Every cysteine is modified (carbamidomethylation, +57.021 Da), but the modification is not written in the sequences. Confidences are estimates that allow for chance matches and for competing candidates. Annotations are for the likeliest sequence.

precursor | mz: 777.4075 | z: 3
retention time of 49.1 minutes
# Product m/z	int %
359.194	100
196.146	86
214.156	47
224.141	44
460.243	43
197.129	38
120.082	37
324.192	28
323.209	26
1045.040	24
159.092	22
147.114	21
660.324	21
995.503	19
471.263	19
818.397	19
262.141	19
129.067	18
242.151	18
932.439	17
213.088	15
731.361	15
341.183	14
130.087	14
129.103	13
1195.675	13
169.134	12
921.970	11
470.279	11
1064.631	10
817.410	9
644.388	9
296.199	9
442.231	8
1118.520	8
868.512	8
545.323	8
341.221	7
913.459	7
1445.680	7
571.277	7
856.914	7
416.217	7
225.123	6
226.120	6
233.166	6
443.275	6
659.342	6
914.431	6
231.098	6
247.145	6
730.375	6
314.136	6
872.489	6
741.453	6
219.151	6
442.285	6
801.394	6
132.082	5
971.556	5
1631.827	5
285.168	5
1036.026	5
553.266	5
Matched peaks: 147.114 y1 +K; 262.141 y2 +D; 359.194 y3 +P; 460.243 y4 +T; 660.324 y6 +AQ[Deamidated]; 731.361 y7 +A; 818.397 y8 +S; 932.439 y9 +N; 1118.520 y10 +W; 1445.680 y13 +PVM; 801.394 y14^2 +R; 921.970 y16^2 +LQ; 995.503 y17^2 +F; 1045.040 y18^2 +V; 242.151 b2 +QI; 341.221 b3 +V; 443.275 b7^2; 129.103 y1-18; 130.087 y1-17; 341.183 y3-18; 442.231 y4-18; 571.277 y5-18; 914.431 y9-18; 856.914 y15-17^2; 913.459 y16-17^2; 1036.026 y18-18^2; 224.141 b2-18; 225.123 b2-17; 323.209 b3-18; 324.192 b3-17; 470.279 b4-18; 471.263 b4-17; 868.512 b7-17; 1064.631 b9-17; 1195.675 b10-17; 214.156 a2; 169.134 int PV-28; 197.129 int PV; 213.088 int PD; 219.151 int VF-28; 231.098 int Q[Deamidated]T; 247.145 int VF; 285.168 int QR; 314.136 int TPD; 545.323 int FLQR; 120.082 imm. F; 159.092 imm. W
Leading candidate: QIVFLQRPVMWNSAAQ[Deamidated]TPDK [0.85]; alternatively QIVFLQRPVMWN[Deamidated]SAAQTPDK [0.15]
Formula: C105H164N28O30S
Calculated mass: 2329.1889 Da
Error: +5.1 ppm
Intensity explained: 80%
Backbone bonds with an ion: 14 of 19
Organism: Homo sapiens

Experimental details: The sample was taken from Homo sapiens. Digestion of the proteins employed trypsin. The spectra were recorded with HCD fragmentation.